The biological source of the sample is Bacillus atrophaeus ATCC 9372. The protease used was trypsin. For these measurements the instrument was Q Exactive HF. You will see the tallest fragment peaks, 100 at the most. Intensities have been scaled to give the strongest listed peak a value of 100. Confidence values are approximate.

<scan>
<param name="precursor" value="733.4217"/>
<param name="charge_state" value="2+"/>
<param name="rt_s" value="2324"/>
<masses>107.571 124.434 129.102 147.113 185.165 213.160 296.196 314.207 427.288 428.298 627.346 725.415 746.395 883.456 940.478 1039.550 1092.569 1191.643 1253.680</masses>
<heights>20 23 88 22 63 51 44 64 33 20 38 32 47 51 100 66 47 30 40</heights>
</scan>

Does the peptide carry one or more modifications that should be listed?
No, none.

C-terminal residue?
Lysine, K.

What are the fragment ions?
147.113 (y_1+ +K) | 746.395 (y_7+) | 883.456 (y_8+ +H) | 940.478 (y_9+ +G) | 1039.550 (y_10+ +V) | 1253.680 (y_12+ +TI) | 627.346 (y_12++) | 213.160 (b_2+ +LV) | 314.207 (b_3+ +T) | 427.288 (b_4+ +I) | 1092.569 (b_11+) | 1191.643 (b_12+ +V) | 129.102 (y_1-H2O+) | 296.196 (b_3-H2O+) | 185.165 (a_2+)

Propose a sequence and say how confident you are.
LVTIVGHGAEDVKK
Confidence: firm, 99%
Close rivals: nothing close

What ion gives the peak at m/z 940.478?
You are looking at y_9+ at m/z 940.478, which corresponds to the last 9 residues (GHGAEDVKK), charge 1+.

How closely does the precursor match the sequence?
The computed m/z is 733.4223; the error is therefore -0.8 ppm.

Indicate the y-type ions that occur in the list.
y1, y7, y8, y9, y10 and y12.